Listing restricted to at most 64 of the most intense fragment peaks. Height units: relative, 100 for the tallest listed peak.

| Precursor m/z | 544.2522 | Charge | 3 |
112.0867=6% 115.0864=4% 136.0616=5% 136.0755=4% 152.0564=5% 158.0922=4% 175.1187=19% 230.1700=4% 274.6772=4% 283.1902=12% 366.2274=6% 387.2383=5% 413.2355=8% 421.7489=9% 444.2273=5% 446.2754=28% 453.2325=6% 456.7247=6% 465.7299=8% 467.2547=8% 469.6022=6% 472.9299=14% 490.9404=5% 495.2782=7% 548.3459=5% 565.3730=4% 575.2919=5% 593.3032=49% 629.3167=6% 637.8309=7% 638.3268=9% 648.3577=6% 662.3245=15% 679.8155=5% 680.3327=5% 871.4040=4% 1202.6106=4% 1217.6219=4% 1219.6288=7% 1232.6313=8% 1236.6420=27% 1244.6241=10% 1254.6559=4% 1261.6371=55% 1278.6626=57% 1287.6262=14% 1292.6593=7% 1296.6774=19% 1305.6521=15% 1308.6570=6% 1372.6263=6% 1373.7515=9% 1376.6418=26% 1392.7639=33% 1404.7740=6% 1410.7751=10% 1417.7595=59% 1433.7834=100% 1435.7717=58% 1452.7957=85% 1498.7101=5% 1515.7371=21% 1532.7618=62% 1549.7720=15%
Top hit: (+304.21)-SRS(+79.97)RS(+79.97)PAYSR [medium, 70%]; or (+304.21)-S(+79.97)RSRS(+79.97)PAYSR [very low, 15%]; or none of these [very low, 15%]
The doubt is over which residue is modified.
From protein: Cyclin-dependent kinase 12 (Cdk12, Q14AX6); Protein positions: 354-363; Protein's organism: Mus musculus; Precursor neutral mass: 1629.735 Da
Ion assignments, taking the likeliest candidate:
- imm. R-NH3, 112.09
- imm. Y, 136.08
- y1-NH3, 158.09
- y1, 175.12
- b2++, 274.68
- b4-H3PO4++, 387.24
- b2, 548.35
- y5-H2O, 575.29
- y5, 593.30
- y6-H3PO4, 662.32

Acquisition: The sample derives from Mus musculus. Experimental condition: material: chondrocytes; extract: phosphopeptide enriched (Fe-NTA); fraction: 08. The peptides result from digestion with trypsin. Mass spectrometer used: Orbitrap Fusion Lumos.